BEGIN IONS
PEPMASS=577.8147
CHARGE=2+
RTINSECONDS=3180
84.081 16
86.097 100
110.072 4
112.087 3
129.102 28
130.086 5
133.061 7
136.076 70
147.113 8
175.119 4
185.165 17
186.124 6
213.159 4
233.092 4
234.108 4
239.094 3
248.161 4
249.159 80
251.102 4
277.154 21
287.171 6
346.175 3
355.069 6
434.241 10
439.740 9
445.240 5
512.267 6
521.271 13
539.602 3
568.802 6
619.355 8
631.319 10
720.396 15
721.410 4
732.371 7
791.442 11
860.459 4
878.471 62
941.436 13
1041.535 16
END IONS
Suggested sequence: IYSATGKWTK
Certainty: firm
Chemical formula: C54H83N13O15 | Calculated mass: 1153.6132 Da | Cleavages seen: 8 of 9 | Termini: one end was not made by the enzyme | Residues whose order the peaks leave open: G6-K7
Fragment assignments: 147.113 [y1 +K]; 248.161 [y2 +T]; 434.241 [y3 +W]; 619.355 [y5 +GK]; 720.396 [y6 +T]; 791.442 [y7 +A]; 878.471 [y8 +S]; 439.740 [y8²⁺]; 1041.535 [y9 +Y]; 521.271 [y9²⁺]; 277.154 [b2 +IY]; 129.102 [y1-H2O]; 130.086 [y1-NH3]; 860.459 [y8-H2O]; 512.267 [y9-H2O²⁺]; 346.175 [b3-H2O]; 249.159 [a2]; 568.802 [precursor-H2O²⁺]; 186.124 [int(GK)]; 233.092 [int(YS-H2O)]; 251.102 [int(YS)]; 287.171 [int(TGK)]; 84.081 [immonium K-NH3]; 86.097 [immonium L/I]; 136.076 [immonium Y]

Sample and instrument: The study's record names Homo sapiens and Mus musculus. Protein cleavage by trypsin. MS/MS acquired on Q Exactive.